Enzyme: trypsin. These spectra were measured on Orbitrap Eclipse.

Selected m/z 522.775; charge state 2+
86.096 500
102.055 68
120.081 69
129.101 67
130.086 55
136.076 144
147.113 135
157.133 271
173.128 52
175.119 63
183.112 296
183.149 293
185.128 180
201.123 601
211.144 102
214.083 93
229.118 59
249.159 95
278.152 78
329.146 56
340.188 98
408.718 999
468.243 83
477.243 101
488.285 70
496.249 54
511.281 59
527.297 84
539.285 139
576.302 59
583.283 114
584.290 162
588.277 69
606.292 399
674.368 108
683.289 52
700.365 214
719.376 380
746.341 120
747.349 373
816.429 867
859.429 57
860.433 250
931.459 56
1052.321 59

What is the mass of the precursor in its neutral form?
A neutral mass of 1043.535 Da follows from (m/z − 1.00728) × 2.

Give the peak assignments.
m/z 86.096: imm(L/I)
m/z 102.055: a1
m/z 129.101: y1-H2O
m/z 130.086: y1-NH3
m/z 147.113: y1
m/z 183.149: internal PL-CO
m/z 201.123: a2
m/z 211.144: internal PL
m/z 229.118: b2
m/z 278.152: y2
m/z 329.146: internal EQA
m/z 340.188: internal PLE
m/z 408.718: y7 2+
m/z 468.243: internal PLEQ
m/z 539.285: internal PLEQA
m/z 588.277: y5-H2O
m/z 606.292: y5
m/z 719.376: y6
m/z 816.429: y7

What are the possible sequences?
EVPLEQAMK (0.99)

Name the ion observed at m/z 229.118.
m/z 229.118 is labelled b2, which refers to the first 2 residues (EV), charge 1+.

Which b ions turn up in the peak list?
b2.

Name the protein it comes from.
Alanine--tRNA ligase (TGME49_219540, S8EMZ1), residues 986 to 994.